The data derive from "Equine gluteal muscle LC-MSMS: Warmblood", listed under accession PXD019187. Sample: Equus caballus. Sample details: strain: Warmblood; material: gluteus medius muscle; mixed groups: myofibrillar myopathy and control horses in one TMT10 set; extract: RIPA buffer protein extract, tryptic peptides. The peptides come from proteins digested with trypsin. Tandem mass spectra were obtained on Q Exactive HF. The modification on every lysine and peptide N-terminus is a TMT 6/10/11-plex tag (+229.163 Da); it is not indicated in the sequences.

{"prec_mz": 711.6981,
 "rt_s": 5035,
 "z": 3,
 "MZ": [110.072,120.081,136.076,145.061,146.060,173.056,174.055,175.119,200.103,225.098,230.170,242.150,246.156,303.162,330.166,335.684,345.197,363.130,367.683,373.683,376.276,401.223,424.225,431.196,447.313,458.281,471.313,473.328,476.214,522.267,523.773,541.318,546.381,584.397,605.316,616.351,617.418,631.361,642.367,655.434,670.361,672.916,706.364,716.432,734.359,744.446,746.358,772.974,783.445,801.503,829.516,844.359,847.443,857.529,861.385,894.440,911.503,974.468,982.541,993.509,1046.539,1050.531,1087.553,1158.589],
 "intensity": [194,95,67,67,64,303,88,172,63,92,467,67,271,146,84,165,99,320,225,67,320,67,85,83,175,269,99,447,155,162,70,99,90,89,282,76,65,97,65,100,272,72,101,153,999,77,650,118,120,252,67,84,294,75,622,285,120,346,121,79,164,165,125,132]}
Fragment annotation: 175.119 y_1 +R | 246.156 y_2 +A | 522.267 y_4 +FE | 330.166 y_5²⁺ +H | 746.358 y_6 +S | 373.683 y_6²⁺ | 861.385 y_7 +D | 431.196 y_7²⁺ | 974.468 y_8 +I | 1087.553 y_9 +L | 1158.589 y_10 +A | 345.197 b_1 +D | 458.281 b_2 +L | 605.316 b_3 +M[Oxidation] | 734.359 b_4 +E | 847.443 b_5 +L | 1046.539 b_7 +QA | 844.359 y_7-NH3 | 541.318 b_3-CH4SO | 670.361 b_4-CH4SO | 783.445 b_5-CH4SO | 911.503 b_6-CH4SO | 982.541 b_7-CH4SO | 706.364 a_4 | 200.103 internal QA | 225.098 internal SH | 242.150 internal LQ | 110.072 Imm-H | 120.081 Imm-F | 230.170 tag ion
Best candidate: DLM[Oxidation]ELQALIDSHFEAR
Est. probability: 0.99
Elemental formula: C90[13C]4H150N23[15N]O30S | Error: -2.4 ppm | Precursor neutral mass: 2132.072 Da | Residues the ladder does not order: F13-E14
Probably mixed in: ADLSYDVGVSALEIPK (3+, m/z 712.40): 376.276 y_1 | 473.328 y_2 | 616.351 b_4 | 894.440 b_6 | 993.509 b_7 | 1050.531 b_8